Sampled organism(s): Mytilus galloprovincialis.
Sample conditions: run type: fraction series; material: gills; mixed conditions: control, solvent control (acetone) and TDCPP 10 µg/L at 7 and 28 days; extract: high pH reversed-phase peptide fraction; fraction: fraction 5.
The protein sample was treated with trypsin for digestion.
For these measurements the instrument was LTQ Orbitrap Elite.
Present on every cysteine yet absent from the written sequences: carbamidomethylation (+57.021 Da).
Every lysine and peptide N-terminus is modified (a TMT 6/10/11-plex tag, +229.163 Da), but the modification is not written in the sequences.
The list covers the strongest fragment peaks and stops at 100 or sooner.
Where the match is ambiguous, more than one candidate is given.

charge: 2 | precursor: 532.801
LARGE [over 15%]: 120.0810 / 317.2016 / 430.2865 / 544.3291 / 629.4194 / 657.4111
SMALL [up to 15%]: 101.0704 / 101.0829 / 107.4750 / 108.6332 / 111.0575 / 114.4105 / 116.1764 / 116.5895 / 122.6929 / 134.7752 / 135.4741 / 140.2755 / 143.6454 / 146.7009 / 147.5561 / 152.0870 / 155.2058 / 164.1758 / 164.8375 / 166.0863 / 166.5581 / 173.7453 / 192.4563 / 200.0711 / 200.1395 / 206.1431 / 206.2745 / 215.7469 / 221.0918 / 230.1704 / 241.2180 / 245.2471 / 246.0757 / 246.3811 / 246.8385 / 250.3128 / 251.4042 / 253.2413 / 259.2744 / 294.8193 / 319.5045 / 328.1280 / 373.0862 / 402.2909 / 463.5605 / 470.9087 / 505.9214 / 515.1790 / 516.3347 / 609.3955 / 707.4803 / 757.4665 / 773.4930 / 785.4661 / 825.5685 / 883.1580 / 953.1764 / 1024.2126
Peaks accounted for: {"166.0863": "y1 +F", "317.2016": "b1 +S", "430.2865": "b2 +I", "544.3291": "b3 +N", "657.4111": "b4 +I", "785.4661": "b5 +Q", "402.2909": "a2", "516.3347": "a3", "629.4194": "a4", "101.0704": "Q immonium", "120.0810": "F immonium", "230.1704": "tag ion"}
Proposed peptide: SINIQNF [95%]
Modifications: only the fixed ones | Elemental formula: C45[13C]4H78N11[15N]O14 | Calculated monoisotopic mass: 1063.5865 Da | Cleavages seen: 6 of 6 | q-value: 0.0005 | Protein: Tektin (MGAL_10B025588, A0A8B6GPN2) | Order not fixed by the main ion series: none